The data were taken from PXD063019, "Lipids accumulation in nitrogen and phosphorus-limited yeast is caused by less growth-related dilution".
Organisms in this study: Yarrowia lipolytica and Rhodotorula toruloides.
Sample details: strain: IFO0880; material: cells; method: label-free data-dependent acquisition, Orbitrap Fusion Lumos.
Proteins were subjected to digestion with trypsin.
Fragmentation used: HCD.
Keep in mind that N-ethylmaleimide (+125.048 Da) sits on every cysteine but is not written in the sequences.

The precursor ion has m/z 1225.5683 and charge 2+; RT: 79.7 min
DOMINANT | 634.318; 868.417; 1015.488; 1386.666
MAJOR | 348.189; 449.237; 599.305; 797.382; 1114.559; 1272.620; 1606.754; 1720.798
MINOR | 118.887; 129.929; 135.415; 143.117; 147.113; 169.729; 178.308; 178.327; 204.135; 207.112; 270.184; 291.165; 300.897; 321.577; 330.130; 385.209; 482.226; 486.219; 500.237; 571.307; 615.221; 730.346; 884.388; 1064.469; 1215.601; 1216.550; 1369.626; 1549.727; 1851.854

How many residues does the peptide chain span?
24 residues in total.

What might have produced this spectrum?
GIVDDVMNGYNGTVFAYGQTGSGK [firm]

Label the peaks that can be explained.
143.117 a2, 147.113 y1, 204.135 y2, 270.184 b3, 291.165 y3, 330.130 internal-VDD, 348.189 y4, 385.209 b4, 449.237 y5, 482.226 b5-H2O, 500.237 b5, 571.307 a6, 599.305 b6, 634.318 y7, 730.346 b7, 797.382 y8, 868.417 y9, 884.388 b9-NH3, 1015.488 y10, 1064.469 b10, 1114.559 y11, 1215.601 y12, 1272.620 y13, 1386.666 y14, 1549.727 y15, 1606.754 y16, 1720.798 y17, 1851.854 y18